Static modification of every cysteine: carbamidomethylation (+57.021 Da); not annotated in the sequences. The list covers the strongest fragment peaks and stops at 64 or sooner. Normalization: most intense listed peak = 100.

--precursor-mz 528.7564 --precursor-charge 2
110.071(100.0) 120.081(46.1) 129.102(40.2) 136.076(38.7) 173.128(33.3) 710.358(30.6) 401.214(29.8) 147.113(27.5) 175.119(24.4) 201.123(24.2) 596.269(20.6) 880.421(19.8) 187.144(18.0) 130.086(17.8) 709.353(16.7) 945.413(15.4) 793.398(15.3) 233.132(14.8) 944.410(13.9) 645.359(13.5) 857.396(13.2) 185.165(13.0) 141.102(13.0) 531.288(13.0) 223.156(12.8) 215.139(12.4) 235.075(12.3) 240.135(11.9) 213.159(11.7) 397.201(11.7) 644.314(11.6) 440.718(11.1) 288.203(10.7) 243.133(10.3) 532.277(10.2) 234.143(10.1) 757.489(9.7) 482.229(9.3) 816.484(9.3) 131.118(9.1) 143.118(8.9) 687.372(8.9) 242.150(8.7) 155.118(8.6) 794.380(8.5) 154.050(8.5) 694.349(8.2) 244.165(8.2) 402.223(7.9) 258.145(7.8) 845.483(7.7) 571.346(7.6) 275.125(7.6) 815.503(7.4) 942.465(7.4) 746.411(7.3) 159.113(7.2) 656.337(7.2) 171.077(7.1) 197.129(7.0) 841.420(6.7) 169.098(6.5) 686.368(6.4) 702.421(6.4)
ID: LSM[Oxidation]INTM[Oxidation]SK
Confidence: 0.99
Calculated mass: 1055.4991 Da
Intensity explained: 22%
Bonds covered: 6 of 8
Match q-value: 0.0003
Measured neutral mass: 1055.498 Da
Residues whose order the peaks leave open: L1-S2, T6-M7
Peak identities: [(129.102, "y1-H2O"), (130.086, "y1-NH3"), (147.113, "y1"), (173.128, "a2"), (201.123, "b2"), (234.143, "y2"), (482.229, "y4"), (596.269, "y5"), (645.359, "y6-CH4SO"), (709.353, "y6")]

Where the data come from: Organisms in this study: Homo sapiens and Mus musculus. Sample details: strain: C57BL/6; material: cerebellum; genotype: wild type; extract: whole tissue lysate (8 M urea); method: Orbitrap Exploris 480. The protein sample was treated with trypsin for digestion. Fragmentation: HCD.